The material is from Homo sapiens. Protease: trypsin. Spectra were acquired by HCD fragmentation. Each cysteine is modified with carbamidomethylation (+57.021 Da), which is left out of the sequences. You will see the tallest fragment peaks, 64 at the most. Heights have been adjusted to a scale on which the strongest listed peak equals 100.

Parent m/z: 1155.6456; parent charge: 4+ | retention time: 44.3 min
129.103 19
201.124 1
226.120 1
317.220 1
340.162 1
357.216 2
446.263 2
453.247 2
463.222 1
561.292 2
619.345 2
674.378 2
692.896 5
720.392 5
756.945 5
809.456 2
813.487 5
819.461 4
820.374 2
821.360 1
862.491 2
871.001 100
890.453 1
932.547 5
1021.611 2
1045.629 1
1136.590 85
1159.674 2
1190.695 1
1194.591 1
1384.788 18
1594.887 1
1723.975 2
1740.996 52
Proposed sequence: LRKYLFQILRAIDYLHSNNIIHRDIKPENILVSQSGITK (prob. 0.60); or other (prob. 0.40)
Fragment annotation:
* 129.103 = y1-H2O+
* 201.124 = y4-NH3++
* 720.392 = y7+
* 819.461 = y8+
* 932.547 = y9+
* 1045.629 = y10+
* 1159.674 = y11+
* 1723.975 = y16-H2O+